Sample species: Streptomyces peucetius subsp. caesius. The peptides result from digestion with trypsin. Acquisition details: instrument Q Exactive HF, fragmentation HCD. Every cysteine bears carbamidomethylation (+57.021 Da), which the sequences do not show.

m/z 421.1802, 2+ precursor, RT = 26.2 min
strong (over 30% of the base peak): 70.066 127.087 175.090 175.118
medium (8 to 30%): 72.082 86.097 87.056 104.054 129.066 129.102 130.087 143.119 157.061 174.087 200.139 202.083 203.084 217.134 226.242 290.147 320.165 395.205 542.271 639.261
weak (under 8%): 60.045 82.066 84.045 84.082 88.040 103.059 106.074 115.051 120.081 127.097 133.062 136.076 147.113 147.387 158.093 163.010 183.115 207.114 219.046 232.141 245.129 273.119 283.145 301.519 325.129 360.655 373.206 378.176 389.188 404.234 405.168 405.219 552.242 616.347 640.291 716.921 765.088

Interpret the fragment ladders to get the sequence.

The neutral mass is 840.346 Da for the 2+ precursor at m/z 421.1802.

y ladder (C-terminus first), start = water + proton (19.018):
y1 175.118: +156.100 = R
y2 290.147: +115.029 = D
y3 405.168: +115.021 = D
y4 552.242: +147.074 = F
y5 639.261: +87.019 = S
Subtracting the last y ion from MH+: 202.09 = possibly A + M, or T + T

Sequence with mass gaps: {202.09}SFDDR.

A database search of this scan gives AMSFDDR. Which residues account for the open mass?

202.09 Da is AM, whose residues add up to 202.078.
Calculated mass 840.344 Da; observed 840.346 Da.

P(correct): 0.99
Peak assignments: 175.12 [y_1+], 290.15 [y_2+], 405.17 [y_3+], 552.24 [y_4+], 639.26 [y_5+], 203.08 [b_2+], 158.09 [y_1-NH3+], 273.12 [y_2-NH3+], 175.09 [a_2+], 60.05 [imm(S)], 88.04 [imm(D)], 104.05 [imm(M)], 120.08 [imm(F)]